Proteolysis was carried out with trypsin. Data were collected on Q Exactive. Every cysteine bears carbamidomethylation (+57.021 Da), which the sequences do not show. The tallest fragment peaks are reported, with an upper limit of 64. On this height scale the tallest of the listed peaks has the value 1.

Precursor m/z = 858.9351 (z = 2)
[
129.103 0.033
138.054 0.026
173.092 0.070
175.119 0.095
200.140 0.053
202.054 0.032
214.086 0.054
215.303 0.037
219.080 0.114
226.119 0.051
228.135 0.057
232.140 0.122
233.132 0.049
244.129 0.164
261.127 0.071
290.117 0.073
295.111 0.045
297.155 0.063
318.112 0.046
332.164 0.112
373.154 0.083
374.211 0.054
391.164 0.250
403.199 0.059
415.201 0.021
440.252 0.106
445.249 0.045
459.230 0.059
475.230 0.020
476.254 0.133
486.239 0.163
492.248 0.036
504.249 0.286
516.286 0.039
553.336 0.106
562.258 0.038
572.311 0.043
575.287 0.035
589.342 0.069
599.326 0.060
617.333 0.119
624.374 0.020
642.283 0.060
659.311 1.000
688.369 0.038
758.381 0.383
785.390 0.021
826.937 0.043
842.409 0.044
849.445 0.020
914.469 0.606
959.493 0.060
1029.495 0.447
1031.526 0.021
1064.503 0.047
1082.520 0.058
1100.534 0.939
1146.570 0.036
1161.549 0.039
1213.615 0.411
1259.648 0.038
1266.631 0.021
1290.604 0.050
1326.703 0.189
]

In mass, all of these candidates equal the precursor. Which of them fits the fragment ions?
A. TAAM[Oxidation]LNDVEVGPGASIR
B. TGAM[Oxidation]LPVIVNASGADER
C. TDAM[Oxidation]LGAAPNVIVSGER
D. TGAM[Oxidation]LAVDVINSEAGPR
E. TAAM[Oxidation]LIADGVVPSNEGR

Answer: E (TAAM[Oxidation]LIADGVVPSNEGR). Per candidate, the matched b and y ions number 7 for A, 2 for B, 1 for C, 1 for D and 18 for E.

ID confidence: high, 99%
Assigned peaks: y6 = 659.311, y11 = 1100.534, y9 = 914.469, y10 = 1029.495, y12 = 1213.615, y7 = 758.381, b5 = 504.249, b4 = 391.164, y13 = 1326.703, b3 = 244.129, b5-H2O = 486.239, a5 = 476.254, y2 = 232.140, b6 = 617.333, internal-AM[Oxidation] = 219.080, internal-AM[Oxidation]L = 332.164, b5-CH4SO = 440.252, b6-CH4SO = 553.336, y1 = 175.119, b4-H2O = 373.154, internal-AAM[Oxidation] = 290.117, internal-M[Oxidation]L = 261.127, b2 = 173.092, a6 = 589.342, b10 = 959.493, b6-H2O = 599.326, y6-NH3 = 642.283, internal-AAM[Oxidation]L = 403.199, y11-H2O = 1082.520, internal-M[Oxidation]LI = 374.211, b3-H2O = 226.119, internal-M[Oxidation]L-CO = 233.132, internal-AM[Oxidation]LI = 445.249, b9-H2O = 842.409, prec-CH4SO++ = 826.937, b7 = 688.369, y5 = 562.258, b8-H2O = 785.390, b7-CH4SO = 624.374, y4 = 475.230